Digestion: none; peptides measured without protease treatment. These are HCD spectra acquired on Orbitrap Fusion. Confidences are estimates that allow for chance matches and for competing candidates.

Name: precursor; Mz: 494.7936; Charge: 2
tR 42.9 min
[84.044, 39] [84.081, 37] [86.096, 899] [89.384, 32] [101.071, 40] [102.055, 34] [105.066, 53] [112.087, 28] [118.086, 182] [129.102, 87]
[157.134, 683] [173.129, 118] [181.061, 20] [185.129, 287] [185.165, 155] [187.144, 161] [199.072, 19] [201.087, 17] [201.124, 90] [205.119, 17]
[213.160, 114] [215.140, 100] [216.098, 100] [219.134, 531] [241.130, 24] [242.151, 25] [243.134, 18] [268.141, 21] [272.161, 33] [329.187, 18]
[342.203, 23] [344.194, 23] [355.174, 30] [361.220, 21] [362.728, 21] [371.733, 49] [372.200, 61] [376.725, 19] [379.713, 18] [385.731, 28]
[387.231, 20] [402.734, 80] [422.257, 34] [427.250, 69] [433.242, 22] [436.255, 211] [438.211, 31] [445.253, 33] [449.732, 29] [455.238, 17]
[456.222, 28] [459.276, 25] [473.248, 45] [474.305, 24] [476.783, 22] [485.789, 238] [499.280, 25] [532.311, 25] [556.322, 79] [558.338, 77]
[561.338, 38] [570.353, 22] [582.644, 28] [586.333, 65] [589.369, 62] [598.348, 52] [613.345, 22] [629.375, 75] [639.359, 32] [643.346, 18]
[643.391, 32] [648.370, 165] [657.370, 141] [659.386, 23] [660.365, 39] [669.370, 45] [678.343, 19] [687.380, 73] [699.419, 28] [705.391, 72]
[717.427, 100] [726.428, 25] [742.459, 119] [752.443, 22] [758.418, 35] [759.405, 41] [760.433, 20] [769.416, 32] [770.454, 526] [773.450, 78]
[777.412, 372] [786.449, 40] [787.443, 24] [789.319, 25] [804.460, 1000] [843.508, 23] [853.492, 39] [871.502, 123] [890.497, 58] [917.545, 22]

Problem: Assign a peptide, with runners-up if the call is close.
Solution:
1. ALSQRTITV (firm, 99%)

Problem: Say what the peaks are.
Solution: y1 118.086; y2 219.134; y5 589.369; y6 717.427; y7 804.460; y7++ 402.734; y8 917.545; y8++ 459.276; b2 185.129; b3 272.161; b5 556.322; b6 657.370; b6++ 329.187; b7 770.454; b7++ 385.731; b8 871.502; b8++ 436.255; y2-H2O 201.124; y6-H2O 699.419; y7-H2O 786.449; b6-H2O 639.359; b7-H2O 752.443; b7-H2O++ 376.725; b8-H2O 853.492; b8-H2O++ 427.250; a2 157.134; a6 629.375; a7 742.459; a8 843.508; prec-H2O++ 485.789; int TI-CO 187.144; int TI 215.140; int SQ 216.098; int SQR 372.200; int SQRT 473.248; imm(Q-NH3) 84.044; imm(L/I) 86.096; imm(Q) 101.071; imm(R-NH3) 112.087
Probably co-isolated: VLESSIRSV [z=2] - y2 205.119; b2 213.160; b3 342.203; y3 361.220; y4 474.305; y5 561.338; y6 648.370; y7 777.412; y8 890.497